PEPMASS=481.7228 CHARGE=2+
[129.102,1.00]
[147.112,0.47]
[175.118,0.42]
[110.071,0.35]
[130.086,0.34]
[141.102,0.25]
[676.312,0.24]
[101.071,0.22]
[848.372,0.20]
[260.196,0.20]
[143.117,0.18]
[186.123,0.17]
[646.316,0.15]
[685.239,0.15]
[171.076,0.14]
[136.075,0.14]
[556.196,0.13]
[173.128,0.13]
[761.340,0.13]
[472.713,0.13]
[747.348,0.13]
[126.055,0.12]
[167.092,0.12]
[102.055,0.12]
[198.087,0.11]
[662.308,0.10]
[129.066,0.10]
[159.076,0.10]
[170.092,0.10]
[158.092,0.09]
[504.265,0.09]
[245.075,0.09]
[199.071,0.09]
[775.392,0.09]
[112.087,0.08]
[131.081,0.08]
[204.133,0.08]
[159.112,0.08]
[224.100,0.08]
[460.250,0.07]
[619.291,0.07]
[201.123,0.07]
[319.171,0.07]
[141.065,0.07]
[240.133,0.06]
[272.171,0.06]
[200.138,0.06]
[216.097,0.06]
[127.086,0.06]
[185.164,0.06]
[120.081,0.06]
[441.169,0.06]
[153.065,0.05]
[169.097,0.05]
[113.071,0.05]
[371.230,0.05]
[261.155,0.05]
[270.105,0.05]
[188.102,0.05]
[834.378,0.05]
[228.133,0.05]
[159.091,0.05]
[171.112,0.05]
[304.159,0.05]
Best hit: QSAGDDELK
Estimated confidence: 99%
Alternative assignments: none close
Modified residues: none | Bonds covered: 7 of 8 | Measured neutral mass: 961.431 Da | Order not shown by the fragments: D6-E7
Interpreted peaks:
101.071: a(1)
102.055: E immonium
129.102: y(1)-H2O
130.086: y(1)-NH3
147.112: y(1)
188.102: a(2)
198.087: b(2)-H2O
199.071: b(2)-NH3
216.097: b(2)
260.196: y(2)
270.105: b(3)-NH3
371.230: y(3)-H2O
441.169: b(5)-H2O
472.713: precursor-H2O 2+
504.265: y(4)
556.196: b(6)-H2O
619.291: y(5)
676.312: y(6)
685.239: b(7)-H2O
747.348: y(7)
834.378: y(8)

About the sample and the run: Proteins were digested with trypsin. How were the spectra acquired? On Q Exactive HF, using HCD.